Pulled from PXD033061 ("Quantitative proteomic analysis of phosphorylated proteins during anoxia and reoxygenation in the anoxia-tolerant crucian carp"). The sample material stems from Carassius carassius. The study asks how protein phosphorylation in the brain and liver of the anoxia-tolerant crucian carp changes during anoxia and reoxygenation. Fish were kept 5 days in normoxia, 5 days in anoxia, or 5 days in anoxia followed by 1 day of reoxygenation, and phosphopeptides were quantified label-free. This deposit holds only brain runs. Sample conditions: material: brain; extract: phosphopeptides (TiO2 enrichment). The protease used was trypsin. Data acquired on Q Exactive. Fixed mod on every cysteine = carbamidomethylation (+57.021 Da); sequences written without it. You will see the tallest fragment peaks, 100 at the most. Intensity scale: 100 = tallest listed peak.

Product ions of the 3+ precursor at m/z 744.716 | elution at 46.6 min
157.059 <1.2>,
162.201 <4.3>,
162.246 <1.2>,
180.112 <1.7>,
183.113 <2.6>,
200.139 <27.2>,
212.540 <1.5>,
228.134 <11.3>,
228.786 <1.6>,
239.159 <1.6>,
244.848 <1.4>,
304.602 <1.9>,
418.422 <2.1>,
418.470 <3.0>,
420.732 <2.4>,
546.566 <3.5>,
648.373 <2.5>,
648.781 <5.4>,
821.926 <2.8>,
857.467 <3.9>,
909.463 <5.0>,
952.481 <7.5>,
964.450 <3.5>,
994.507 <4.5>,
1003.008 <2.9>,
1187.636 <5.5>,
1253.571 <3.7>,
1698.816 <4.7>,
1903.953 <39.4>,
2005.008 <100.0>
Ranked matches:
* NLTSSSLNDISDKPEKDQLK (90%)
PTMs: none
Formula: C93H158N26O37
Monoisotopic mass: 2231.1281 Da
Bonds covered: 5 of 19
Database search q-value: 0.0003
Measured neutral mass: 2231.126 Da
Identified fragments:
- y7, 857.467
- y10, 1187.636
- y14++, 821.926
- y17, 1903.953
- y17++, 952.481
- y18, 2005.008
- y18++, 1003.008
- b2, 228.134
- y7-NH3++, 420.732
- a2, 200.139